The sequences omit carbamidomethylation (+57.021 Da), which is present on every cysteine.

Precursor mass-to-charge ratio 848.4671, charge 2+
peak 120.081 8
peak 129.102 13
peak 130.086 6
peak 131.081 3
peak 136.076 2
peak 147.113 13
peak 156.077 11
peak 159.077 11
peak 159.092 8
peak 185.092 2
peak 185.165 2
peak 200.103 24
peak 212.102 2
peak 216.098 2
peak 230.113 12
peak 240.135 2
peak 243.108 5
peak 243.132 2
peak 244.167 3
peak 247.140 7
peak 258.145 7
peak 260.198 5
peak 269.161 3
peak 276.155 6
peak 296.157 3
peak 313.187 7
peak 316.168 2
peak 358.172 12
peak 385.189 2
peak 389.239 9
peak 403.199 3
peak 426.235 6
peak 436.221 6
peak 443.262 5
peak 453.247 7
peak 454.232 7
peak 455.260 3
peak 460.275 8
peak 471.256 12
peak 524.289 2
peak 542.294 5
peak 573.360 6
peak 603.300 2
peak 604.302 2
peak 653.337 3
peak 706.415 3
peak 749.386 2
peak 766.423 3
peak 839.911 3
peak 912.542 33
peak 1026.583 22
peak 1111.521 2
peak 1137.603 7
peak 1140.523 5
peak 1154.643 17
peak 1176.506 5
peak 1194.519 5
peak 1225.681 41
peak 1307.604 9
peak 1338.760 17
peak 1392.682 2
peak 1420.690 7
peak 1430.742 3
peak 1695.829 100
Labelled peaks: {"129.102": "y_1-H2O", "130.086": "y_1-NH3", "131.081": "a_2", "147.113": "y_1", "159.077": "b_2", "200.103": "internal AQ", "212.102": "b_3-H2O", "230.113": "b_3", "243.108": "internal QN", "243.132": "internal EL", "260.198": "y_2", "313.187": "internal AQL", "358.172": "b_4", "389.239": "y_3", "443.262": "a_5", "453.247": "b_5-H2O", "454.232": "b_5-NH3", "460.275": "y_4", "471.256": "b_5", "542.294": "b_6", "573.360": "y_5", "912.542": "y_8", "1026.583": "y_9", "1154.643": "y_10", "1225.681": "y_11", "1338.760": "y_12"}
Candidate sequences:
  SAAQLAQNPELLAELK: almost certain, 99%
Modified residues: none | Precursor mass error: -0.4 ppm | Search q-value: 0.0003 | From protein: ZZ-type domain-containing protein (NEMVEDRAFT_v1g85254, A7RKW6) | Location: 453-468 | Stretches of unproven order: S1-A2, P9-L11

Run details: Organism(s): Nematostella vectensis. Peptides were produced with trypsin as the protease. MS used: Q Exactive. The software merged each recognised isotope cluster into one peak at charge 1.